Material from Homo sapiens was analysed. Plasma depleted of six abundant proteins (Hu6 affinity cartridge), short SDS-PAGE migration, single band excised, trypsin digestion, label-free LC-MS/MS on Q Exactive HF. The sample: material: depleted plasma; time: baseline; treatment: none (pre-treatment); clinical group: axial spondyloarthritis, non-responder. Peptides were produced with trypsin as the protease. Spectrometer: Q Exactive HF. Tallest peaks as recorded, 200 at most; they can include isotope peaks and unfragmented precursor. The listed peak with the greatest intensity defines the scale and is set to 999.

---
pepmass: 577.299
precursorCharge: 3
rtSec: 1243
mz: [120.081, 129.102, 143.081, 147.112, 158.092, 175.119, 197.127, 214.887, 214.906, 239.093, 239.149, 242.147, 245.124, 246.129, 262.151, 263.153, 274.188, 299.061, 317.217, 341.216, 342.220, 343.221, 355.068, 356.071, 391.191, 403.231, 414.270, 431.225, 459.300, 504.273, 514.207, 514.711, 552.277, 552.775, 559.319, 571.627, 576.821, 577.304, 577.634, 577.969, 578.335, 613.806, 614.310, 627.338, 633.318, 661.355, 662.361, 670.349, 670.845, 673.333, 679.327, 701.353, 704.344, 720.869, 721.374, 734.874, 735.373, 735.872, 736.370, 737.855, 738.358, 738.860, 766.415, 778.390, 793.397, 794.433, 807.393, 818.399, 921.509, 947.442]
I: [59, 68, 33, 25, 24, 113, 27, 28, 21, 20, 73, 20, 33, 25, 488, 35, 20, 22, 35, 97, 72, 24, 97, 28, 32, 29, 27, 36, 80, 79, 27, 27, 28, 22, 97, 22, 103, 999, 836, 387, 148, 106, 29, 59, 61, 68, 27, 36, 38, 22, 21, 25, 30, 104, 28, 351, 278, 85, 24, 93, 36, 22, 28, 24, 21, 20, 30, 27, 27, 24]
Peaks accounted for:
175.12,y1+ +R
262.15,y2+ +S
391.19,y3+ +E
504.27,y4+ +L
633.32,y5+ +E
704.34,y6+ +A
818.40,y7+ +N
947.44,y8+ +E
552.28,y9++ +R
673.33,y11++ +LE
737.86,y12++ +Q[Deamidated]
627.34,b5+
613.81,b10++
670.35,b11++ +L
734.87,b12++ +E
778.39,b13++ +S
158.09,y1-NH3+
245.12,y2-NH3+
807.39,y13-NH3++
239.15,b2-NH3+
120.08,b2-NH3++
766.42,b6-NH3+
661.36,b11-H2O++
571.63,p-NH3+++
263.15,y2+ isotope
552.78,y9++ isotope
614.31,b10++ isotope
670.85,b11++ isotope
735.37,b12++ isotope
735.87,b12++ 2nd isotope
736.37,b12++ 3rd isotope
738.36,y12++ isotope
738.86,y12++ 2nd isotope
Proposed peptide: VRQ[Deamidated]LERENAELESR [0.98]
Modifications: deamidation on Q3
Formula: C70H120N24O27
Theoretical neutral mass: 1728.8755 Da
From protein: Keratin, type I cuticular Ha6 (KRT36, O76013)
Protein positions: 111-124
Species: Homo sapiens
Observed mass: 1728.875 Da
Residues the ladder does not order: V1-R2, L4-E5